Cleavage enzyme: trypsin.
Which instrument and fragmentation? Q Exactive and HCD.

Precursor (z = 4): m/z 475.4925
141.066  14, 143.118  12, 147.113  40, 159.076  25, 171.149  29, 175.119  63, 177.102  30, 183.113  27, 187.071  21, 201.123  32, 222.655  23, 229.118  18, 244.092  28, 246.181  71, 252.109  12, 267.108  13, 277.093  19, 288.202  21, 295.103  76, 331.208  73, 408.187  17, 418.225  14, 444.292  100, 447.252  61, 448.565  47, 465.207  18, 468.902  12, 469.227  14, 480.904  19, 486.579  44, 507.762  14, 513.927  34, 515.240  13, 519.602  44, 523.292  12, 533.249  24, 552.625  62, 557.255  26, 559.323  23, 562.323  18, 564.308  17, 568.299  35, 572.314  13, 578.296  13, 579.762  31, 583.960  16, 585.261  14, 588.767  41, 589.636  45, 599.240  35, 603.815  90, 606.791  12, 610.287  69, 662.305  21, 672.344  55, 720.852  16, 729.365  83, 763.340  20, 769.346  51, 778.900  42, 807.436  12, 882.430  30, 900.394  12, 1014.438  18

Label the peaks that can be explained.
175.119 y1+
331.208 y3+
444.292 y4+
559.323 y5+
807.436 y7+
568.299 y10++
603.815 y11++
672.344 y12++
448.565 y12+++
729.365 y13++
486.579 y13+++
778.900 y14++
519.602 y14+++
552.625 y15+++
244.092 b3+
720.852 y13-NH3++
662.305 b13-NH3++
159.076 internal GE-CO
187.071 internal GE
201.123 internal EV-CO
229.118 internal EV
252.109 internal NH

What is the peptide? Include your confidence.
GGEVVNHAGRDFTDIGVR
Probability correct: 0.99
Also possible: none close

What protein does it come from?
Dihydroorotase (CCNA_00392, A0A0H3C5S1), residues 11 to 28.

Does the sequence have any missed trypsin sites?
1 missed, following R10.

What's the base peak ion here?
m/z 444.292 is labelled y4+, which refers to the last 4 residues (IGVR), charge 1+.

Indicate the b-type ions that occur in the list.
b3.